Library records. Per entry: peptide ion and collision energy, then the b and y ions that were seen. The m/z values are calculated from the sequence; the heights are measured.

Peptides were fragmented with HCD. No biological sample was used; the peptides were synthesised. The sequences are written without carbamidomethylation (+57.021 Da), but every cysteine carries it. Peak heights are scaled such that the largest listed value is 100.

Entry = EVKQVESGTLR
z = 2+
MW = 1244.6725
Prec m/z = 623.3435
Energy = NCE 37
[175.12, 24.4] <y1>
[229.12, 4.3] <b2>
[288.20, 4.7] <y2>
[357.21, 2.3] <b3>
[389.25, 2.0] <y3>
[445.24, 0.6] <y8^2>
[446.27, 10.8] <y4>
[485.27, 10.1] <b4>
[509.29, 19.1] <y9^2>
[533.30, 48.2] <y5>
[558.82, 1.1] <y10^2>
[584.34, 1.0] <b5>
[662.35, 68.3] <y6>
[761.42, 100.0] <y7>
[857.44, 0.3] <b8>
[889.47, 83.6] <y8>
[1017.57, 23.2] <y9>
[1116.64, 0.5] <y10>

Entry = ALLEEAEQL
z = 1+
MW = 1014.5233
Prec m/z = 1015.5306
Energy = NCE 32
[185.13, 100.0] <b2>
[260.16, 51.0] <y2>
[298.21, 93.0] <b3>
[389.20, 11.2] <y3>
[427.26, 87.8] <b4>
[460.24, 8.4] <y4>
[556.30, 80.5] <b5>
[589.28, 11.1] <y5>
[627.33, 90.9] <b6>
[756.38, 38.0] <b7>
[884.44, 9.4] <b8>

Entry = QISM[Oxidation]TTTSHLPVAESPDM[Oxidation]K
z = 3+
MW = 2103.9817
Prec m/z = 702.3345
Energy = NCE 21
[147.11, 11.1] <y1>
[242.15, 25.3] <b2>
[294.15, 16.3] <y2>
[495.23, 52.8] <y9^2>
[551.78, 13.2] <y10^2>
[558.77, 25.3] <b10^2>
[593.26, 29.6] <y5>
[663.82, 20.5] <y12^2>
[714.35, 15.5] <y13^2>
[722.30, 20.6] <y6>
[764.87, 23.2] <y14^2>
[793.34, 29.6] <y7>
[815.39, 39.0] <y15^2>
[892.41, 17.1] <y8>
[932.43, 100.0] <y17^2>
[989.46, 79.3] <y9>

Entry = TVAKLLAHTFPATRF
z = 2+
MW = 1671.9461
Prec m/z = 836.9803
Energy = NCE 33
[166.09, 27.4] <y1>
[201.12, 27.2] <b2>
[322.19, 15.9] <y2>
[400.26, 16.4] <b4>
[423.24, 12.6] <y3>
[513.34, 44.0] <b5>
[591.32, 26.9] <y5>
[626.42, 22.2] <b6>
[697.46, 17.1] <b7>
[701.40, 31.2] <y12^2>
[736.92, 43.0] <y13^2>
[738.39, 33.8] <y6>
[834.52, 15.6] <b8>
[839.44, 45.3] <y7>
[976.50, 91.1] <y8>
[1047.54, 100.0] <y9>
[1160.62, 68.2] <y10>
[1273.71, 42.0] <y11>

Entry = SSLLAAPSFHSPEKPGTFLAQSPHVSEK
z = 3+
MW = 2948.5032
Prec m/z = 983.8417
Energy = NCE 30
[147.11, 1.1] <y1>
[175.07, 1.2] <b2>
[288.16, 8.2] <b3>
[363.19, 4.4] <y3>
[401.24, 6.0] <b4>
[462.26, 3.1] <y4>
[472.28, 4.7] <b5>
[543.31, 2.7] <b6>
[599.31, 2.2] <y5>
[696.37, 5.9] <y6>
[749.39, 3.6] <y14^2>
[783.40, 2.0] <y7>
[911.46, 2.7] <y8>
[926.48, 2.0] <y17^2>
[982.50, 4.1] <y9>
[984.51, 100.0] <b19^2>
[1038.53, 2.0] <y19^2>
[1095.58, 1.9] <y10>
[1195.61, 3.3] <b12>
[1204.11, 9.0] <y22^2>
[1239.62, 3.2] <y23^2>
[1275.14, 2.4] <y24^2>
[1497.77, 4.6] <y14>

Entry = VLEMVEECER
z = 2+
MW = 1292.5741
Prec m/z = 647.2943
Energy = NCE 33
[175.12, 14.5] <y1>
[213.16, 75.3] <b2>
[304.16, 4.6] <y2>
[342.20, 42.0] <b3>
[361.64, 0.3] <y5^2>
[411.18, 3.3] <y6^2>
[464.19, 18.8] <y3>
[473.24, 9.4] <b4>
[476.70, 1.8] <y7^2>
[541.22, 0.4] <y8^2>
[572.31, 1.0] <b5>
[593.23, 35.4] <y4>
[597.76, 0.5] <y9^2>
[722.28, 84.1] <y5>
[821.35, 70.0] <y6>
[952.39, 75.0] <y7>
[990.43, 0.8] <b8>
[1081.43, 100.0] <y8>
[1194.51, 11.1] <y9>

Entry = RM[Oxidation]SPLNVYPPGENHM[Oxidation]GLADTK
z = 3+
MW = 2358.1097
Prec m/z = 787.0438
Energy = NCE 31
[147.11, 12.1] <y1>
[244.62, 4.4] <b4^2>
[248.16, 53.2] <y2>
[301.16, 5.9] <b5^2>
[358.18, 22.4] <b6^2>
[363.19, 6.4] <y3>
[391.18, 6.0] <b3>
[407.72, 23.3] <b7^2>
[434.22, 6.7] <y4>
[444.72, 2.0] <y8^2>
[488.23, 3.0] <b4>
[489.25, 1.1] <b8^2>
[501.74, 2.1] <y9^2>
[547.31, 1.7] <y5>
[594.77, 2.4] <y11^2>
[601.31, 19.6] <b5>
[643.30, 16.5] <y12^2>
[691.82, 76.9] <y13^2>
[715.36, 100.0] <b6>
[773.35, 4.1] <y14^2>
[804.88, 1.4] <b14^2>
[814.42, 80.4] <b7>
[878.40, 1.7] <b15^2>
[888.42, 3.8] <y8>
[977.49, 64.3] <b8>
[1002.47, 3.2] <y9>
[1056.49, 3.3] <b19^2>
[1131.51, 1.5] <y10>
[1188.53, 6.7] <y11>
[1285.58, 22.2] <y12>
[1382.64, 33.5] <y13>
[1545.70, 1.6] <y14>

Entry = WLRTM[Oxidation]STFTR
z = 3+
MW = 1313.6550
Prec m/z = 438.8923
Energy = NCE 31
[175.12, 26.0] <y1>
[276.17, 12.4] <y2>
[423.24, 31.4] <y3>
[508.25, 19.9] <y8^2>
[524.28, 20.9] <y4>
[564.80, 100.0] <y9^2>
[611.31, 14.8] <y5>

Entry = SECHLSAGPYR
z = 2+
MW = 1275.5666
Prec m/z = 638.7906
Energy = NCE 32
[175.12, 22.0] <y1>
[217.08, 7.8] <b2>
[377.11, 8.9] <b3>
[435.24, 7.0] <y3>
[450.74, 22.9] <y8^2>
[492.26, 22.1] <y4>
[514.17, 26.1] <b4>
[530.75, 38.7] <y9^2>
[563.29, 22.3] <y5>
[595.27, 2.8] <y10^2>
[627.26, 19.8] <b5>
[650.33, 100.0] <y6>
[714.29, 4.3] <b6>
[763.41, 61.5] <y7>
[785.32, 3.5] <b7>
[900.47, 25.4] <y8>